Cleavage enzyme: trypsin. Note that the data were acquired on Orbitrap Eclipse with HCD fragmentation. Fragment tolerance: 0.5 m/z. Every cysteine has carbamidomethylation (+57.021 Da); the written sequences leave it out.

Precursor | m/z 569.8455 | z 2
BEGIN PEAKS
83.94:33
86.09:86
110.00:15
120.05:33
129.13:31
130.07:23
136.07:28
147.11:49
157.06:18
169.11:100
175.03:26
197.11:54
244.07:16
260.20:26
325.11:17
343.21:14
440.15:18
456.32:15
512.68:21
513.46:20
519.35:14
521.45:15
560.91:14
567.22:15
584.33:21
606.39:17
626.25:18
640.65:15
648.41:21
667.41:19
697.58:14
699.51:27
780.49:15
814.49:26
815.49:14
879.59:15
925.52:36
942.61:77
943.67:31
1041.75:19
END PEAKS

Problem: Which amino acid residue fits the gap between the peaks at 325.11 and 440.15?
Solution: The observed gap, 115.04, agrees with the residue mass of aspartate (D), 115.03.

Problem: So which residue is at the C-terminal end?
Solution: Lysine, written K.

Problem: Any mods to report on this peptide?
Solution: The answer is no.

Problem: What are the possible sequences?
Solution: PVQDLNIVLK [99%]

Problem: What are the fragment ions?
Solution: immonium L/I 86.09, y1-H2O 129.13, y1 147.11, a2 169.11, b2 197.11, y2 260.20, b3 325.11, b4 440.15, y9 2+ 521.45, parent-H2O 2+ 560.91, b6 667.41, y6 699.51, b7 780.49, y7 814.49, y7 isotope 815.49, b8 879.59, y8-NH3 925.52, y8 942.61, y8 isotope 943.67, y9 1041.75

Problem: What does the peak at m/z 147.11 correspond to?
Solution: Identity of m/z 147.11: y1 - the last residue (K), charge 1+.

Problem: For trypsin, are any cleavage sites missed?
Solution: The peptide contains none.